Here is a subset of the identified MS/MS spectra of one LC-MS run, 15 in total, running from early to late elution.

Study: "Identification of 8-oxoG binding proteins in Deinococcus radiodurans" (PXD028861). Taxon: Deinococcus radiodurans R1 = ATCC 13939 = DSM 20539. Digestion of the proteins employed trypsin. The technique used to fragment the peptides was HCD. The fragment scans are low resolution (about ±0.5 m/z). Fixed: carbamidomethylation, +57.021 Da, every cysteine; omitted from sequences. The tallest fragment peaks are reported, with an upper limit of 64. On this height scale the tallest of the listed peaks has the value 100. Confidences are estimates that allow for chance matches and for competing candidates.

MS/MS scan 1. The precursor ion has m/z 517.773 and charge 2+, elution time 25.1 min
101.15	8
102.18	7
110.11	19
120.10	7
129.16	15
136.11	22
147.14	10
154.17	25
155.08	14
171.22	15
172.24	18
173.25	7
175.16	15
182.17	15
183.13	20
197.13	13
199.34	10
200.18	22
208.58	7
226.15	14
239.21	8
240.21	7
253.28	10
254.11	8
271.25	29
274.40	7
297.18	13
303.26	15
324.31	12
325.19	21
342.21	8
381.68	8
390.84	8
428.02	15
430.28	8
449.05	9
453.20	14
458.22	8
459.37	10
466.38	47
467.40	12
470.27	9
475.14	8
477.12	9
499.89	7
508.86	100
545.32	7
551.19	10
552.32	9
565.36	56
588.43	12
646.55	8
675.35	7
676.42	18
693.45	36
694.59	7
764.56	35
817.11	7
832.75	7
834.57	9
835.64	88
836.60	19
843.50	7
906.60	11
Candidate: QAAAQVYGAR
Estimated probability: 99%
Could also be: none
Peak identities:
m/z 101.15: a1
m/z 136.11: immonium Y
m/z 172.24: a2
m/z 175.16: y1
m/z 182.17: b2-H2O
m/z 183.13: b2-NH3
m/z 200.18: b2
m/z 253.28: b3-H2O
m/z 271.25: b3
m/z 303.26: y3
m/z 324.31: b4-H2O
m/z 325.19: b4-NH3
m/z 342.21: b4
m/z 453.20: b5-NH3
m/z 466.38: y4
m/z 467.40: y4 13C
m/z 470.27: b5
m/z 508.86: precursor-H2O++
m/z 565.36: y5
m/z 675.35: y6-H2O
m/z 676.42: y6-NH3
m/z 693.45: y6
m/z 694.59: y6 13C
m/z 764.56: y7
m/z 835.64: y8
m/z 836.60: y8 13C
m/z 843.50: b9-NH3
m/z 906.60: y9

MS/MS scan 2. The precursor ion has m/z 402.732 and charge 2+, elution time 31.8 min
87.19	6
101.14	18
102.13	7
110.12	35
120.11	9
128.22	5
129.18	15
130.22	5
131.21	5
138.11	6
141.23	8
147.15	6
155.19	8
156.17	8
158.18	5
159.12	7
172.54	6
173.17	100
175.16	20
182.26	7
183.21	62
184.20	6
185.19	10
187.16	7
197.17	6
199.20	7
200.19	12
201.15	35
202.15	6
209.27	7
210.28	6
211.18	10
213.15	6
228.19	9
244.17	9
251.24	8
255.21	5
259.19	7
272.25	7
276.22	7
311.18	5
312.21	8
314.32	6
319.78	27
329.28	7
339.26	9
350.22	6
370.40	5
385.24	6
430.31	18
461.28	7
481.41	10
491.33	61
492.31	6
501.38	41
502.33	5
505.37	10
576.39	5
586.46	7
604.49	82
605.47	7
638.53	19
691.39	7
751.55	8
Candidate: SLLSQTR
Estimated probability: 85%
Could also be: none
Peak identities:
m/z 158.18: y1-NH3
m/z 173.17: a2
m/z 175.16: y1
m/z 183.21: b2-H2O
m/z 201.15: b2
m/z 259.19: y2-NH3
m/z 276.22: y2
m/z 314.32: b3
m/z 491.33: y4
m/z 492.31: y4 13C
m/z 586.46: y5-H2O
m/z 604.49: y5
m/z 605.47: y5 13C

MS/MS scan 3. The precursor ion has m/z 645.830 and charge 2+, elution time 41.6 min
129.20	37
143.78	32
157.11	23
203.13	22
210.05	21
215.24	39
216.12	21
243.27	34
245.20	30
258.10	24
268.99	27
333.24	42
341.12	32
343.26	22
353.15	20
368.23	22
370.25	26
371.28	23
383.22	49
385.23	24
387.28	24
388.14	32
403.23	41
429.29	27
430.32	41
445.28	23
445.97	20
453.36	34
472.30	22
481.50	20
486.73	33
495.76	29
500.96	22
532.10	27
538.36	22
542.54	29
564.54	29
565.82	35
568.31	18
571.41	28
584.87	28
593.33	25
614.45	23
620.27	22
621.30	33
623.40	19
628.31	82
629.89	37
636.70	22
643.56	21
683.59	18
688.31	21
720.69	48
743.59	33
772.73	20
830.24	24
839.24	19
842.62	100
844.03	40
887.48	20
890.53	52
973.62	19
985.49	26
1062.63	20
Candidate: GETLAVVGESGSGK
Estimated probability: 90%
Could also be: none
Peak identities:
m/z 129.20: y1-H2O
m/z 383.22: b4-H2O
m/z 445.97: y10++
m/z 472.30: b5
m/z 564.54: y6
m/z 571.41: b6
m/z 621.30: y7
m/z 720.69: y8
m/z 890.53: y10

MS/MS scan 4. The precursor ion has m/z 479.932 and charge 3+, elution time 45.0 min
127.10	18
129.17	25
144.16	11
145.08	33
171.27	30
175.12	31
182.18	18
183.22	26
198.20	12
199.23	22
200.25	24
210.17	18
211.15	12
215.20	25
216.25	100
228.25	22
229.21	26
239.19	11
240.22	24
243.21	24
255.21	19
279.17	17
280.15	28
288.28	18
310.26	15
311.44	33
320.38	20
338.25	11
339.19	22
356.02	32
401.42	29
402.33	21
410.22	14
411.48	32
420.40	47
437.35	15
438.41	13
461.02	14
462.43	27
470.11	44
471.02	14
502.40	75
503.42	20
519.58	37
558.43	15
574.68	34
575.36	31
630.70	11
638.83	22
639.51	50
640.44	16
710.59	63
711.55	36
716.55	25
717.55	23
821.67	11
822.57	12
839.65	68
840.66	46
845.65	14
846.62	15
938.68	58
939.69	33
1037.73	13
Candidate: GSQQVVEAHTLLR
Estimated probability: 99%
Could also be: none
Peak identities:
m/z 127.10: b2-H2O
m/z 145.08: b2
m/z 175.12: y1
m/z 255.21: b3-H2O
m/z 288.28: y2
m/z 320.38: y5++
m/z 356.02: y6++
m/z 401.42: y3
m/z 420.40: y7++
m/z 470.11: y8++
m/z 502.40: y4
m/z 503.42: y4 13C
m/z 519.58: y9++ or b10++
m/z 639.51: y5
m/z 640.44: y5 13C
m/z 710.59: y6
m/z 711.55: y6 13C
m/z 839.65: y7
m/z 840.66: y7 13C
m/z 938.68: y8
m/z 939.69: y8 13C
m/z 1037.73: y9 or b10

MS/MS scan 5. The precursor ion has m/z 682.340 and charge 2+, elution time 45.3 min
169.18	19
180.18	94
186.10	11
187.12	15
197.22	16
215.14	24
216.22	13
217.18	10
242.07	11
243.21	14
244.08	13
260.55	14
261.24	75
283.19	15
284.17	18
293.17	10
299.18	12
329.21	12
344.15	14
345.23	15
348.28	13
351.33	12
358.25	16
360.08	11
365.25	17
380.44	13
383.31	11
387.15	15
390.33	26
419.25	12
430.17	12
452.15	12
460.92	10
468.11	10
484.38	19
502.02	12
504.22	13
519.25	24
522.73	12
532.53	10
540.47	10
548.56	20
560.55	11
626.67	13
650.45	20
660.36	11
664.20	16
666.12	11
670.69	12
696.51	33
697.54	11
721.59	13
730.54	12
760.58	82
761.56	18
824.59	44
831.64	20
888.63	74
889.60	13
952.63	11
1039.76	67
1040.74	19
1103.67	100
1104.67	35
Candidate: LM(+15.99)SQGAPDM(+15.99)IIR
Estimated probability: 98%
Could also be: none
Peak identities:
m/z 243.21: b2-H2O
m/z 261.24: b2
m/z 348.28: b3
m/z 548.56: y4
m/z 760.58: y6
m/z 761.56: y6 13C
m/z 831.64: y7
m/z 888.63: y8
m/z 889.60: y8 13C
m/z 1103.67: y10
m/z 1104.67: y10 13C

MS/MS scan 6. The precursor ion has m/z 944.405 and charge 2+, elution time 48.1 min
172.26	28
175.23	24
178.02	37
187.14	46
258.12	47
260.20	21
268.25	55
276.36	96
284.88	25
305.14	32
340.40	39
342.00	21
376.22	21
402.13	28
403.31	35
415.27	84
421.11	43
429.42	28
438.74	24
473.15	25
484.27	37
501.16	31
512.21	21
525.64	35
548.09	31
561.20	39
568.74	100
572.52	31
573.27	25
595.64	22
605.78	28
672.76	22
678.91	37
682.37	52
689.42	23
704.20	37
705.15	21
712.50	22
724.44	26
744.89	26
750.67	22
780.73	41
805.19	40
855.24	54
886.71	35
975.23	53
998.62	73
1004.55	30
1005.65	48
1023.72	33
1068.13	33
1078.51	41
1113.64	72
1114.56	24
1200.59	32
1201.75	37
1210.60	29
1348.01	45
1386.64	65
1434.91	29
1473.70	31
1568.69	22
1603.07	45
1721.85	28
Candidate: VSVESDASDGGCGVYETR
Estimated probability: 99%
Could also be: none
Peak identities:
m/z 175.23: y1
m/z 187.14: b2
m/z 268.25: b3-H2O
m/z 276.36: y2
m/z 415.27: b4
m/z 484.27: b5-H2O
m/z 724.44: y6
m/z 998.62: y9
m/z 1004.55: b11
m/z 1113.64: y10
m/z 1114.56: y10 13C
m/z 1200.59: y11
m/z 1386.64: y13
m/z 1473.70: y14
m/z 1603.07: y15

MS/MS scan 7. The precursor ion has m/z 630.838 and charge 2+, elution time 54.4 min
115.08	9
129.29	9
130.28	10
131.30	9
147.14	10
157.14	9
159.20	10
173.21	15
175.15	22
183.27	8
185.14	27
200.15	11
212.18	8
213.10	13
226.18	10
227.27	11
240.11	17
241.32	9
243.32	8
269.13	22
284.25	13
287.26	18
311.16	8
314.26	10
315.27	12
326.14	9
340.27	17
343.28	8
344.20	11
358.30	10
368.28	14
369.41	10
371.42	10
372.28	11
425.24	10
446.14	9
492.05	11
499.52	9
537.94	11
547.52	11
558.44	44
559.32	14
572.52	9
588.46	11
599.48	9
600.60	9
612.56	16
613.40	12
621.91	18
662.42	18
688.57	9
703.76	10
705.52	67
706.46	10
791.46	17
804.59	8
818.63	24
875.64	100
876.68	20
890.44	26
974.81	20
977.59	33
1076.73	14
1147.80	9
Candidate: LAVSVEDSEAIK
Estimated probability: 99%
Could also be: none
Peak identities:
m/z 147.14: y1
m/z 157.14: a2
m/z 185.14: b2
m/z 284.25: b3
m/z 314.26: y3-NH3
m/z 343.28: a4
m/z 371.42: b4
m/z 547.52: y5
m/z 599.48: b6
m/z 621.91: precursor-H2O++
m/z 662.42: y6
m/z 791.46: y7
m/z 890.44: y8
m/z 977.59: y9
m/z 1076.73: y10
m/z 1147.80: y11

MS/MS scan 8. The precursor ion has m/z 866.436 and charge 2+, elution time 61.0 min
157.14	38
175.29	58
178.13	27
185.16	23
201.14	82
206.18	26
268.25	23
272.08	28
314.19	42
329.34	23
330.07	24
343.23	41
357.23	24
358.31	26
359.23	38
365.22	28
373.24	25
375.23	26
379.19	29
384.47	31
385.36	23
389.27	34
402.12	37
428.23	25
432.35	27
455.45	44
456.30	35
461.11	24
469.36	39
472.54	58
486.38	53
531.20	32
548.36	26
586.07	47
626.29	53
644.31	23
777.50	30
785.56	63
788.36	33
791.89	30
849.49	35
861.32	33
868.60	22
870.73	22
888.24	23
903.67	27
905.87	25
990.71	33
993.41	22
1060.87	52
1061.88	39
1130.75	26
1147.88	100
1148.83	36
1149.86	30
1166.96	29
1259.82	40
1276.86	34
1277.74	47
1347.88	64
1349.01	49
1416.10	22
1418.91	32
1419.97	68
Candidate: EAIAAESFQGNQPTLR
Estimated probability: 99%
Could also be: none
Peak identities:
m/z 157.14: y1-H2O
m/z 175.29: y1
m/z 201.14: b2
m/z 314.19: b3
m/z 357.23: a4
m/z 389.27: y3
m/z 428.23: a5
m/z 486.38: y4
m/z 531.20: y9++
m/z 644.31: a7
m/z 785.56: y7
m/z 1060.87: y9
m/z 1061.88: y9 13C
m/z 1130.75: y10-NH3
m/z 1147.88: y10
m/z 1148.83: y10 13C
m/z 1276.86: y11
m/z 1347.88: y12
m/z 1349.01: y12 13C
m/z 1418.91: y13

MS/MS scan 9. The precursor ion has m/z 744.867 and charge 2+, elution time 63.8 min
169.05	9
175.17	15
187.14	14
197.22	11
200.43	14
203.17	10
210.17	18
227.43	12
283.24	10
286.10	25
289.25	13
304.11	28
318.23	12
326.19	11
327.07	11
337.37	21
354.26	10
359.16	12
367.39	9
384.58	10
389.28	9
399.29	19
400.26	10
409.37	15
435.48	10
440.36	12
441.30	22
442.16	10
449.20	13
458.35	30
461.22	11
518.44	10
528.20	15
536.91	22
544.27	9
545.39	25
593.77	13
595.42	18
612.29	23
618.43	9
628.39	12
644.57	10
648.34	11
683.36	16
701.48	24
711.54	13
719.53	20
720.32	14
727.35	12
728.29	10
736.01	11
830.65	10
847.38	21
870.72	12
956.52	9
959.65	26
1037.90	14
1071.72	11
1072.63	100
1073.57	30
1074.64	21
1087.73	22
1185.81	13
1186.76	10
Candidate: AMTLPQQSSSPWR
Estimated probability: 99%
Could also be: none
Peak identities:
m/z 175.17: y1 or a2
m/z 203.17: b2
m/z 304.11: b3
m/z 389.28: a4
m/z 399.29: b4-H2O
m/z 440.36: y3-H2O
m/z 441.30: y3-NH3
m/z 458.35: y3
m/z 536.91: y9++
m/z 545.39: y4
m/z 719.53: y6
m/z 736.01: precursor-H2O++
m/z 847.38: y7
m/z 1072.63: y9
m/z 1073.57: y9 13C
m/z 1185.81: y10
m/z 1186.76: y10 13C

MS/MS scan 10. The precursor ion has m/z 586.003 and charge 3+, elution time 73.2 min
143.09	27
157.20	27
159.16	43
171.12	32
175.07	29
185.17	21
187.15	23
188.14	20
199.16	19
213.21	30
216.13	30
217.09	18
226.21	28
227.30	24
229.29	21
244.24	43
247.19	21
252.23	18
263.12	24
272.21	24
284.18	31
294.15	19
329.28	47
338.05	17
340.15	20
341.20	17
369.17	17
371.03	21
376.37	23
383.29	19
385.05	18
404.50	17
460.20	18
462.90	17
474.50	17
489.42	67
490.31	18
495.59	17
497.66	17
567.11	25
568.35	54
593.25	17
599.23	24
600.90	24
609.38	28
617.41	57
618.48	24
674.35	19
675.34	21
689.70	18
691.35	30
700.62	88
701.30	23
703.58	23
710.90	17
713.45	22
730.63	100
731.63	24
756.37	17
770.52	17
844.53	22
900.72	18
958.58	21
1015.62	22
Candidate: SVGLPGLGTLSVKETAAR
Estimated probability: 90%
Could also be: none
Peak identities:
m/z 157.20: y1-H2O
m/z 159.16: a2
m/z 175.07: y1
m/z 187.15: b2
m/z 216.13: a3
m/z 226.21: b3-H2O
m/z 244.24: b3
m/z 567.11: y11++
m/z 675.34: y6
m/z 700.62: y14++
m/z 756.37: y7-H2O or b16++

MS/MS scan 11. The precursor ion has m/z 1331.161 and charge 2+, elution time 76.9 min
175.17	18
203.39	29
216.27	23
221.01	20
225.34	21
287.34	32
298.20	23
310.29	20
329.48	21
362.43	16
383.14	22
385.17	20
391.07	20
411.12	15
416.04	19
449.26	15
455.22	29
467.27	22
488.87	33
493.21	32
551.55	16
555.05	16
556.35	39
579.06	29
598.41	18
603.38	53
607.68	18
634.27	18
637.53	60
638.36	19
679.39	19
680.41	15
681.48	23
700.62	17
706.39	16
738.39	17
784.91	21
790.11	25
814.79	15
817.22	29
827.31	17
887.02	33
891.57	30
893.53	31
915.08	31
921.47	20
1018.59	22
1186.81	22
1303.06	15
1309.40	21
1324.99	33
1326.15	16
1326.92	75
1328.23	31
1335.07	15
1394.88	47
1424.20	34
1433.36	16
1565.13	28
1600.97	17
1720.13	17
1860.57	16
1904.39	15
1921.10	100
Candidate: GGTVVAVGTPEEVAAHPTSYTGEYLR
Estimated probability: 90%
Could also be: none
Peak identities:
m/z 175.17: y1
m/z 216.27: b3
m/z 287.34: a4
m/z 467.27: b6-H2O
m/z 637.53: y5
m/z 638.36: y5 13C
m/z 738.39: y6
m/z 1186.81: y10
m/z 1303.06: y25++
m/z 1394.88: y12
m/z 1565.13: y14

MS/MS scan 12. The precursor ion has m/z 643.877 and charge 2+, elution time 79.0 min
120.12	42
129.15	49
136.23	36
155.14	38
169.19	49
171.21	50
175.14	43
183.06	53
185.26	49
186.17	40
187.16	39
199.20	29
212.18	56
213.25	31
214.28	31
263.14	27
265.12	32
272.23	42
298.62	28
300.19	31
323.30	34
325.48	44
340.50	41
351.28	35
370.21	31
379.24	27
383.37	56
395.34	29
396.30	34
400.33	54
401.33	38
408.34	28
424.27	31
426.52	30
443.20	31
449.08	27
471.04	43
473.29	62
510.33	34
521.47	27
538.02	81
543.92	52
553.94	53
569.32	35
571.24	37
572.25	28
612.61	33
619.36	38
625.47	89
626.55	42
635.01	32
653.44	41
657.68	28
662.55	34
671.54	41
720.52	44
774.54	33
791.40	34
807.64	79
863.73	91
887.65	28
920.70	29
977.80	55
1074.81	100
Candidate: LVPGLSTLYAPR
Estimated probability: 99%
Could also be: none
Peak identities:
m/z 136.23: immonium Y
m/z 175.14: y1
m/z 185.26: a2
m/z 272.23: y2
m/z 395.34: y7-H2O++
m/z 538.02: y10++
m/z 619.36: y5
m/z 635.01: precursor-H2O++
m/z 720.52: y6
m/z 807.64: y7
m/z 920.70: y8
m/z 977.80: y9
m/z 1074.81: y10

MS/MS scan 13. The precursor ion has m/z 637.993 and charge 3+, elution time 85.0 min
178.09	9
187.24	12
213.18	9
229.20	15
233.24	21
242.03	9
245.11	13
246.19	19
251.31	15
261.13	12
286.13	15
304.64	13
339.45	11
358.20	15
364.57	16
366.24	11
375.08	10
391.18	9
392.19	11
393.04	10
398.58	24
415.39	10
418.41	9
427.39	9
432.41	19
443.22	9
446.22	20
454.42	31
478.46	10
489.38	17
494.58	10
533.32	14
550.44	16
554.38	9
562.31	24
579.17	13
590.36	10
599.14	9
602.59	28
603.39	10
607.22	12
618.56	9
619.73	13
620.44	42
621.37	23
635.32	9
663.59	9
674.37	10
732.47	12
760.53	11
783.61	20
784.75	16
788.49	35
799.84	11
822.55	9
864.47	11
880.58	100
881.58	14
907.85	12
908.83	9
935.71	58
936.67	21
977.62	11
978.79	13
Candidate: FLLHYNFPPYSTGEVK
Estimated probability: 99%
Could also be: none
Peak identities:
m/z 233.24: a2
m/z 246.19: y2
m/z 261.13: b2
m/z 432.41: y4
m/z 489.38: y9++
m/z 533.32: y5
m/z 620.44: y6
m/z 674.37: b5
m/z 783.61: y7
m/z 788.49: b6
m/z 880.58: y8
m/z 881.58: y8 13C
m/z 935.71: b7
m/z 936.67: b7 13C
m/z 977.62: y9

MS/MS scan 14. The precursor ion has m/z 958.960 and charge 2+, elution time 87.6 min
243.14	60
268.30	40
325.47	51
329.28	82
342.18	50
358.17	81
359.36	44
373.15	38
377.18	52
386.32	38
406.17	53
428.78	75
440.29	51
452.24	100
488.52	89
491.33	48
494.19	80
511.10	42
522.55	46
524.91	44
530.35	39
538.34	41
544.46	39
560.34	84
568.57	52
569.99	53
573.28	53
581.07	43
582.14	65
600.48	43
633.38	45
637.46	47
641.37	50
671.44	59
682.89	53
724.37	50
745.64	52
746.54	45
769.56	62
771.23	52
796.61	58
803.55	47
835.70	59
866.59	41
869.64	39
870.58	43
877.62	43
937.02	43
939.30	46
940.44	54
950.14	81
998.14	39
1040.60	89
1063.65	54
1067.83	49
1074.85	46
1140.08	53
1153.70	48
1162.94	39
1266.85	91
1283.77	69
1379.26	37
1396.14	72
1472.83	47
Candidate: AGETYELLEDGTSVGTFK
Estimated probability: 90%
Could also be: none
Peak identities:
m/z 633.38: b6-H2O
m/z 796.61: y8
m/z 877.62: b8
m/z 950.14: precursor-H2O++
m/z 1040.60: y10
m/z 1153.70: y11
m/z 1266.85: y12

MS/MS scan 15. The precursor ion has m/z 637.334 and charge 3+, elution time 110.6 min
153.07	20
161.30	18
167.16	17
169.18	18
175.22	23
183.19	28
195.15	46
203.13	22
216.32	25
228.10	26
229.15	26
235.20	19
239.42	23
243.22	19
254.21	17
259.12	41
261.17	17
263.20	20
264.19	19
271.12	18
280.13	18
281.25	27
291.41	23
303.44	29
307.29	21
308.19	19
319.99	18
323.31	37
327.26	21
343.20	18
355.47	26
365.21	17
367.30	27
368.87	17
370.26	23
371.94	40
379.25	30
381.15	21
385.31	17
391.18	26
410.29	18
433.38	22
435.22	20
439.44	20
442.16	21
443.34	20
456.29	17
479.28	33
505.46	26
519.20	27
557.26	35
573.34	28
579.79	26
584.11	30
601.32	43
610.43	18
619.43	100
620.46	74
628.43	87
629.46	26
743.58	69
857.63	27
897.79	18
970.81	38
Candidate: GDEIEAVILNIDPVEQR
Estimated probability: 90%
Could also be: none
Peak identities:
m/z 175.22: y1
m/z 303.44: y2
m/z 628.43: y5
m/z 629.46: y5 13C
m/z 743.58: y6
m/z 970.81: y8